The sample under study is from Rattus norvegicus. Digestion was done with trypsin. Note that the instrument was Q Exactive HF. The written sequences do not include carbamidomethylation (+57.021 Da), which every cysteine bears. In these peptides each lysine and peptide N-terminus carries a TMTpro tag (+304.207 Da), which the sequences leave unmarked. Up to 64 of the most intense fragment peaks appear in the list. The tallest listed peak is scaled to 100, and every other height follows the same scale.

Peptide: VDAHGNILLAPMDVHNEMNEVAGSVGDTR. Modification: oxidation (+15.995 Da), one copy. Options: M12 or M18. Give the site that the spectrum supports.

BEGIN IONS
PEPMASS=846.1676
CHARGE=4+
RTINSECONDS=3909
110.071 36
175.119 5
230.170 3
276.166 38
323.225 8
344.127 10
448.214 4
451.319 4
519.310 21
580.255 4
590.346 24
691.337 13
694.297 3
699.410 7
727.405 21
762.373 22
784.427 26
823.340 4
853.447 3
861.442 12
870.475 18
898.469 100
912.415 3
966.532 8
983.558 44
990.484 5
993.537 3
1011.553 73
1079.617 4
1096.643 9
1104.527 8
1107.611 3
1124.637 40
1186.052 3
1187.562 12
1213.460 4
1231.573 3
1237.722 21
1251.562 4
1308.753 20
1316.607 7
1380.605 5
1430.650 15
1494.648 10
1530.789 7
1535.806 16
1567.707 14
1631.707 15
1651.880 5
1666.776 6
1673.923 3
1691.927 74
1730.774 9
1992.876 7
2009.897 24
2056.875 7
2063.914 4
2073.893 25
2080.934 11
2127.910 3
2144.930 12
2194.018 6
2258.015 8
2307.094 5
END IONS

Localized to M18: VDAHGNILLAPMDVHNEM(ox)NEVAGSVGDTR. The fragment evidence, y14 at 1494.648, y15 at 1631.707 and y16 at 1730.774, agrees with M18 but not with M12.

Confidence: 99%
Labelled peaks: 110.071 -> immonium H, 175.119 -> y1, 276.166 -> y2, 344.127 -> int PMD, 448.214 -> y4, 519.310 -> b2, 580.255 -> int PMDVH, 590.346 -> b3, 691.337 -> y7, 694.297 -> int PMDVHN, 699.410 -> a4, 727.405 -> b4, 762.373 -> y8, 784.427 -> b5, 861.442 -> y9, 870.475 -> a6, 898.469 -> b6, 983.558 -> a7, 990.484 -> y10, 993.537 -> b7-H2O, 1011.553 -> b7, 1096.643 -> a8, 1104.527 -> y11, 1107.611 -> b8-NH3, 1124.637 -> b8, 1186.052 -> y22²⁺, 1187.562 -> y12-CH4SO, 1237.722 -> b9, 1251.562 -> y12, 1308.753 -> b10, 1316.607 -> y13-CH4SO, 1380.605 -> y13, 1430.650 -> y14-CH4SO, 1494.648 -> y14, 1567.707 -> y15-CH4SO, 1631.707 -> y15, 1651.880 -> b13, 1666.776 -> y16-CH4SO, 1730.774 -> y16, 2009.897 -> y19-CH4SO, 2056.875 -> y19-NH3, 2073.893 -> y19, 2080.934 -> y20-CH4SO, 2127.910 -> y20-NH3, 2144.930 -> y20, 2194.018 -> y21-CH4SO, 2258.015 -> y21, 2307.094 -> y22-CH4SO